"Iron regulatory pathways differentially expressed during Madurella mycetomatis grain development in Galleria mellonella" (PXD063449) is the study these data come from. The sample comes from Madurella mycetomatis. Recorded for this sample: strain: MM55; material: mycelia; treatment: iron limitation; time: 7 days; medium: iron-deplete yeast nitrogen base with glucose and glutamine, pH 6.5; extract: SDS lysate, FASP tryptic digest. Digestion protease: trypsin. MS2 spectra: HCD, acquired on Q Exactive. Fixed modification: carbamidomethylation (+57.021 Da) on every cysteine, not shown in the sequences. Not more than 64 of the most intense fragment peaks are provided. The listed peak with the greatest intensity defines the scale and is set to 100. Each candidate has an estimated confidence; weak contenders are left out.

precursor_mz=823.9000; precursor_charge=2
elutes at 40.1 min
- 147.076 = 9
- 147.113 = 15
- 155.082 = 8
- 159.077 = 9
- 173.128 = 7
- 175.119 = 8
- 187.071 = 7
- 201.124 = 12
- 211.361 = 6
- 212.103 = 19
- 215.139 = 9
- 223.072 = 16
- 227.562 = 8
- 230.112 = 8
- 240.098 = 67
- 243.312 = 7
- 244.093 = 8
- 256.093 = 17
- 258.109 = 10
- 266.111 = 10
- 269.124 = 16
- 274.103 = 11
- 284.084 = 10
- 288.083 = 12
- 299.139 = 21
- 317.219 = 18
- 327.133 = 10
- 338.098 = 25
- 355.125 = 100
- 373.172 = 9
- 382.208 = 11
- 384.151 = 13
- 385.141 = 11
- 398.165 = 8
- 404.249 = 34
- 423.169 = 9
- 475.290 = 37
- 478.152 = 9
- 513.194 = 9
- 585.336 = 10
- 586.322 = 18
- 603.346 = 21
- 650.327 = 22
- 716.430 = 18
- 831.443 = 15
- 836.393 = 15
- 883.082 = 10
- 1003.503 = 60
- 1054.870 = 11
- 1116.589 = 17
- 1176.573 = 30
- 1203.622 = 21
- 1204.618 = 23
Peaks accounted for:
  147.113 y1
  317.219 y3
  404.249 y4
  475.290 y5
  603.346 y6
  716.430 y7
  1003.503 y10
  1116.589 y11
  1203.622 y12
  258.109 b2
  585.336 y6-H2O
  586.322 y6-NH3
  240.098 b2-H2O
  355.125 b3-H2O
  513.194 b5-H2O
  230.112 a2
  159.077 AS internal
  173.128 SL-CO internal
  187.071 DA internal
  201.124 SL internal
  244.093 QD internal
  256.093 DAS-H2O internal
  274.103 DAS internal
  288.083 GDD internal
  373.172 SLGD internal
  1204.618 y12 iso1
Rank 1: EQDASLGDDIQASGLK
Probability: 99%
Molecular formula: C67H111N19O29; Monoisotopic mass: 1645.7795 Da; Explained intensity: 63%; Source protein: Dihydroxyacetone kinase 1 (MMYC01_204206, A0A175W539); Location: 367-382; Precursor neutral mass: 1645.785 Da; Order not fixed by the main ion series: E1-Q2, D3-A4, G7-D9, G14-L15